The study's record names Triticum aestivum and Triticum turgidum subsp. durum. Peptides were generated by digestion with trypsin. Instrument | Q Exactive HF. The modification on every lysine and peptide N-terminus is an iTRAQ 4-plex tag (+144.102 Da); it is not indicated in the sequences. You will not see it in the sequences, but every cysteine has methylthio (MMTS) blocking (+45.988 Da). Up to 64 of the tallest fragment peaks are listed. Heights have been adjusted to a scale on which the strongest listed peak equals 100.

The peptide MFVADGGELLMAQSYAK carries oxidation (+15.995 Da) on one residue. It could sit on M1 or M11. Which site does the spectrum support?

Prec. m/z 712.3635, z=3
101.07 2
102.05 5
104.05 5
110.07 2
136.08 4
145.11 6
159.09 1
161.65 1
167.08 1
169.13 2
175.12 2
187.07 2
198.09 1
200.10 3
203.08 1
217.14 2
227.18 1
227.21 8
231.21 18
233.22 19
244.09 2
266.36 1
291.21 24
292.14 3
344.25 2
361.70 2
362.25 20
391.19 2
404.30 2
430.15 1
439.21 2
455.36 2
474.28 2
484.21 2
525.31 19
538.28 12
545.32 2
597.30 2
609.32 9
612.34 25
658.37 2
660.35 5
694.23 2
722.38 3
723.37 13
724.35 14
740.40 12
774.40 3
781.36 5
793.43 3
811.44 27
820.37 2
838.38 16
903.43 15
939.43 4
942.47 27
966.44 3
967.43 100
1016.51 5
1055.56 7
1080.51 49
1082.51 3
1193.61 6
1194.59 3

It is M1, and not M11, that fits y7+ at 942.47, b8+ at 967.43 and b9+ at 1080.51. M1 bears the modification, and the peptide is M[Oxidation]FVADGGELLMAQSYAK.

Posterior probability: 99%
Fragment ions: 101.07 Imm-Q, 102.05 Imm-E, 104.05 Imm-M, 136.08 Imm-Y, 145.11 cleaved tag, 187.07 internal-AD, 200.10 internal-AQ, 203.08 internal-MA, 227.18 internal-LL, 244.09 internal-ADG, 291.21 y1+, 292.14 b1+, 361.70 y5-H2O++, 362.25 y2+, 439.21 b2+, 474.28 b3-CH4SO+, 525.31 y3+, 538.28 b3+, 545.32 b4-CH4SO+, 609.32 b4+, 612.34 y4+, 660.35 b5-CH4SO+, 722.38 y5-H2O+, 723.37 y5-NH3+, 724.35 b5+, 740.40 y5+, 781.36 b6+, 793.43 y6-H2O+, 811.44 y6+, 820.37 b7-H2O+, 838.38 b7+, 903.43 b8-CH4SO+, 939.43 a8+, 942.47 y7+, 967.43 b8+, 1016.51 b9-CH4SO+, 1055.56 y8+, 1080.51 b9+, 1193.61 b10+